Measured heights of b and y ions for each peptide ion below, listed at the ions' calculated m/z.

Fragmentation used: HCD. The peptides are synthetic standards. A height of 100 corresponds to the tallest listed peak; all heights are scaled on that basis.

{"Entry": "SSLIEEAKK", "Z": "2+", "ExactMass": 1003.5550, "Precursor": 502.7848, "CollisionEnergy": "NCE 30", "peak_list": [[147.113, 14, "y1"], [175.071, 30, "b2"], [275.208, 9, "y2"], [288.155, 26, "b3"], [346.245, 12, "y3"], [359.211, 7, "y6++"], [401.239, 6, "b4"], [415.753, 52, "y7++"], [459.269, 33, "y8++"], [475.287, 18, "y4"], [530.282, 4, "b5"], [604.330, 86, "y5"], [659.325, 3, "b6"], [717.414, 100, "y6"], [830.498, 44, "y7"], [917.530, 5, "y8"]]}

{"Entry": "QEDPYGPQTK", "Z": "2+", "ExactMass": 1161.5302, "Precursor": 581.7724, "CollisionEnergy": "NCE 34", "peak_list": [[147.113, 21, "y1"], [248.160, 25, "y2"], [258.108, 11, "b2"], [373.135, 7, "b3"], [376.219, 3, "y3"], [395.708, 48, "y7++"], [453.222, 3, "y8++"], [473.272, 36, "y4"], [530.293, 100, "y5"], [693.357, 42, "y6"], [790.409, 95, "y7"], [905.436, 28, "y8"], [1034.479, 6, "y9"]]}

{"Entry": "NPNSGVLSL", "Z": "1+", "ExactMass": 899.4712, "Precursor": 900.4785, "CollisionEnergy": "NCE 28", "peak_list": [[212.103, 37, "b2"], [219.134, 4, "y2"], [326.146, 14, "b3"], [332.218, 8, "y3"], [413.178, 23, "b4"], [470.199, 31, "b5"], [569.268, 100, "b6"], [575.340, 8, "y6"], [682.352, 52, "b7"], [689.383, 5, "y7"], [769.384, 18, "b8"], [786.436, 33, "y8"]]}

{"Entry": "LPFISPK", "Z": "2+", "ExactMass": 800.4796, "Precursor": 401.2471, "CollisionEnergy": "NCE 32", "peak_list": [[147.113, 10, "y1"], [211.144, 7, "b2"], [244.166, 51, "y2"], [331.198, 43, "y3"], [344.705, 100, "y6++"], [358.213, 9, "b3"], [444.282, 30, "y4"], [591.350, 65, "y5"], [688.403, 40, "y6"]]}

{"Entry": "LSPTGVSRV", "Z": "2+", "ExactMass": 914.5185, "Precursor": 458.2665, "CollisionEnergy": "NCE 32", "peak_list": [[118.086, 2, "y1"], [201.123, 15, "b2"], [358.208, 96, "y7++"], [361.219, 11, "y3"], [401.725, 2, "y8++"], [460.288, 8, "y4"], [517.309, 79, "y5"], [618.357, 100, "y6"], [715.410, 57, "y7"], [802.442, 11, "y8"]]}

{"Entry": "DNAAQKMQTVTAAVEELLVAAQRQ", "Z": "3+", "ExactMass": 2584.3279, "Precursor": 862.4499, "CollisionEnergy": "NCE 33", "peak_list": [[147.076, 76, "y1"], [230.077, 19, "b2"], [301.114, 17, "b3"], [303.178, 21, "y2"], [372.151, 10, "b4"], [431.236, 30, "y3"], [494.729, 10, "b9++"], [500.210, 10, "b5"], [502.273, 70, "y4"], [544.264, 5, "b10++"], [573.310, 100, "y5"], [594.788, 22, "b11++"], [630.306, 21, "b12++"], [665.825, 48, "b13++"], [672.379, 93, "y6"], [715.359, 23, "b14++"], [759.345, 10, "b7"], [779.880, 14, "b15++"], [785.463, 67, "y7"], [844.401, 14, "b16++"], [887.404, 7, "b8"], [898.547, 24, "y8"], [1027.589, 24, "y9"], [1087.520, 17, "b10"], [1156.632, 32, "y10"], [1255.700, 9, "y11"], [1259.605, 5, "b12"], [1326.738, 5, "y12"], [1330.642, 6, "b13"]]}

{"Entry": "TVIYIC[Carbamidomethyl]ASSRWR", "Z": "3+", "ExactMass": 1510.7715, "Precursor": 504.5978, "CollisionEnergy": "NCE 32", "peak_list": [[175.119, 4, "y1"], [201.123, 17, "b2"], [314.207, 2, "b3"], [361.198, 1, "y2"], [461.719, 6, "y7++"], [518.261, 19, "y8++"], [599.793, 49, "y9++"], [656.335, 100, "y10++"], [705.869, 3, "y11++"], [922.431, 2, "y7"]]}

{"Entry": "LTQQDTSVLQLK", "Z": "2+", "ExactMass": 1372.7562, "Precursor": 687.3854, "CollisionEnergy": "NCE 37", "peak_list": [[147.113, 48, "y1"], [215.139, 27, "b2"], [260.197, 70, "y2"], [343.198, 5, "b3"], [388.255, 54, "y3"], [471.256, 4, "b4"], [501.340, 100, "y4"], [586.283, 3, "b5"], [600.408, 32, "y5"], [687.440, 51, "y6"], [788.488, 43, "y7"], [873.431, 1, "b8"], [903.515, 58, "y8"], [1031.573, 34, "y9"], [1159.632, 7, "y10"], [1260.679, 3, "y11"]]}

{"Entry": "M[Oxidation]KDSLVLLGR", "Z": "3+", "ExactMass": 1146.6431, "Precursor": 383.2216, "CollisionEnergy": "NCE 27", "peak_list": [[173.116, 1, "y3++"], [175.119, 11, "y1"], [229.658, 6, "y4++"], [232.140, 31, "y2"], [276.138, 4, "b2"], [296.144, 1, "b5++"], [345.224, 70, "y3"], [391.165, 4, "b3"], [458.309, 100, "y4"], [478.197, 9, "b4"], [557.377, 19, "y5"], [591.281, 40, "b5"], [690.349, 18, "b6"], [803.433, 4, "b7"]]}